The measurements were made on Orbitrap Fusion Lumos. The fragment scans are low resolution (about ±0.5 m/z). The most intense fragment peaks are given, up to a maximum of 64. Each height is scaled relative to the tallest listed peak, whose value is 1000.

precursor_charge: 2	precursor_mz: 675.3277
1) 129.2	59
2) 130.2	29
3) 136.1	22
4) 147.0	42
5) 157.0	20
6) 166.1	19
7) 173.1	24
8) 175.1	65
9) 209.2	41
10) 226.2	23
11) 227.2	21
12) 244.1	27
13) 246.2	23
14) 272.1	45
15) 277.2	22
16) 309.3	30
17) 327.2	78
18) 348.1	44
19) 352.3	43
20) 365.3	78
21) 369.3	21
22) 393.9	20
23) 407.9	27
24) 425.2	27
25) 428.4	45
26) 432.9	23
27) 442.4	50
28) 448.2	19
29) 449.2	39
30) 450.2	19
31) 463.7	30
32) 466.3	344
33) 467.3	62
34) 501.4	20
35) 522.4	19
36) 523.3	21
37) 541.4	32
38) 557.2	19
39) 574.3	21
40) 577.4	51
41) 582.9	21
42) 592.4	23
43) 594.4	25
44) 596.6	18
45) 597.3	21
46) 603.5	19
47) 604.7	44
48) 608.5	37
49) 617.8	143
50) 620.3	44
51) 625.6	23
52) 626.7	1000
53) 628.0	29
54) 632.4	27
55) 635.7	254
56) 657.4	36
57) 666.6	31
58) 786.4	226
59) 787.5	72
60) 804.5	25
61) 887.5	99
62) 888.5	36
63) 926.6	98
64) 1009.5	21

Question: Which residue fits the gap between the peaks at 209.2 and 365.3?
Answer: The residue matching the gap of 156.1 is arginine (R), residue mass 156.1.

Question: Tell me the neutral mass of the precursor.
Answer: Mass (neutral) 1348.641 Da, computed as (m/z − 1.00728) × 2.

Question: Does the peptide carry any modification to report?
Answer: Yes, it has phosphorylation on S8.

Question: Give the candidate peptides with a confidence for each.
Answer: AHRPSAPS(ph)PPPR
Posterior probability: 98%

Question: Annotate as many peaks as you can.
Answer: 626.7 is parent-H3PO4(2+) | 466.3 is y4 | 786.4 is b8-H3PO4 | 887.5 is y9-H3PO4 | 365.3 is b3 | 787.5 is b8-H3PO4 iso1 | 175.1 is y1 | 467.3 is y4 iso1 | 272.1 is y2 | 620.3 is b6 | 209.2 is b2 | 449.2 is y4-NH3 | 632.4 is y6-H3PO4 | 369.3 is y3